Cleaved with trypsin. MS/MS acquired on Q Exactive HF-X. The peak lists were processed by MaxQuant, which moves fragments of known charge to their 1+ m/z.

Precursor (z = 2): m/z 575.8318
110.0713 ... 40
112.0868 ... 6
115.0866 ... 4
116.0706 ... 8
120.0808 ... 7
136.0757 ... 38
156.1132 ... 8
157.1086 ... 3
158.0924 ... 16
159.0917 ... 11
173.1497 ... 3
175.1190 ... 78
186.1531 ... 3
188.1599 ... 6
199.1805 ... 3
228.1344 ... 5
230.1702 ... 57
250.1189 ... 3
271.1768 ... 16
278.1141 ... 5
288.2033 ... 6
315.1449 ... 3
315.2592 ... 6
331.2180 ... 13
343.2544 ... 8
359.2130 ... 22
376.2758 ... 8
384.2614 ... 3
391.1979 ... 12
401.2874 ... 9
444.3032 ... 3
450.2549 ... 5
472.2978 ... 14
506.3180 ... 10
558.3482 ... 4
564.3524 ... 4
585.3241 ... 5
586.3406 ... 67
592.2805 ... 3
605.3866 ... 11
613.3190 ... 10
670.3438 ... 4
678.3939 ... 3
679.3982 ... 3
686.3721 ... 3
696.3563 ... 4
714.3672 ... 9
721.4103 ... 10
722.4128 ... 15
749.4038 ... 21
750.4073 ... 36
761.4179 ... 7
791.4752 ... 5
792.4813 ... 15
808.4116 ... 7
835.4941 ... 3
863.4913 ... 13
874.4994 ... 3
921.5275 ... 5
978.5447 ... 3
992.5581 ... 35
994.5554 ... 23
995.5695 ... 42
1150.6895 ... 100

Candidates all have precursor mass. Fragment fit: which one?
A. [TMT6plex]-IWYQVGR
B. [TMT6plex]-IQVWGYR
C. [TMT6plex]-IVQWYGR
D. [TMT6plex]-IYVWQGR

Option D: [TMT6plex]-IYVWQGR.

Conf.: 90%
Annotated peaks: 175.1190 [y1], 808.4116 [y6], 343.2544 [b1], 506.3180 [b2], 605.3866 [b3], 157.1086 [y1-H2O], 158.0924 [y1-NH3], 315.2592 [a1], 112.0868 [imm(R-NH3)], 136.0757 [imm(Y)], 159.0917 [imm(W)], 230.1702 [cleaved tag]